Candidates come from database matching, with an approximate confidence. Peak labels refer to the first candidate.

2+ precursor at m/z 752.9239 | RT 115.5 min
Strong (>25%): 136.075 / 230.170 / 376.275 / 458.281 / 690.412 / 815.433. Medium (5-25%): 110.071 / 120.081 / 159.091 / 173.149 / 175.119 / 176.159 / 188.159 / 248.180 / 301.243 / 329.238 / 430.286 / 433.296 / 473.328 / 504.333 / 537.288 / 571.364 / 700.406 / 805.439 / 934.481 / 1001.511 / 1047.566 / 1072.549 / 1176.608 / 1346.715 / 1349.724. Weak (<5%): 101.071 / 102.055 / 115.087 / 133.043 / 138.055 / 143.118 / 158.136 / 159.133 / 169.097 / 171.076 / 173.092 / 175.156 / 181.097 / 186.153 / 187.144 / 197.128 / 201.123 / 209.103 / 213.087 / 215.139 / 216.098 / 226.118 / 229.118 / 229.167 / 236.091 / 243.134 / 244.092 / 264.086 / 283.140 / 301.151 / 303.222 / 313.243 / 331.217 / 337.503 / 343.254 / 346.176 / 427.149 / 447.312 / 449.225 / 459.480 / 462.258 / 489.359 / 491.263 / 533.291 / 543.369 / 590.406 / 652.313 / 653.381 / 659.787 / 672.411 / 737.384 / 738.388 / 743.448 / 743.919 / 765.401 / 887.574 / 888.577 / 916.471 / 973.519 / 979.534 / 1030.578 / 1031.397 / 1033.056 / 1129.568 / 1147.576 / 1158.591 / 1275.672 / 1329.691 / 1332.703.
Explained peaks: 230.170 [tag ion] | 815.433 [b5] | 458.281 [b2] | 690.412 [y4] | 376.275 [y1] | 433.296 [y2] | 329.238 [b1] | 301.243 [a1] | 504.333 [y3] | 805.439 [y5] | 700.406 [b4] | 1176.608 [y8] | 571.364 [b3] | 1072.549 [b7] | 1001.511 [b6] | 430.286 [a2] | 934.481 [y6] | 1047.566 [y7] | 159.091 [imm(W)] | 543.369 [a3] | 672.411 [a4] | 1129.568 [b8] | 102.055 [imm(E)] | 973.519 [a6] | 215.139 [internal-EL-CO] | 743.919 [precursor-H2O 2+] | 916.471 [y6-H2O] | 1158.591 [y8-H2O] | 243.134 [internal-EL]
First choice: [TMT6plex]-VELEDWAGK[TMT6plex]
ID confidence: 0.99
Error: -0.4 ppm
Share of listed intensity explained: 62%
Cleavages seen: 8 of 8
Order not shown by the fragments: none

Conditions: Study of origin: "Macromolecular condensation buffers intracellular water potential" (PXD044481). Sample organism: Mus musculus. The protease used was trypsin. The spectra come from Q Exactive, and fragmentation was by HCD.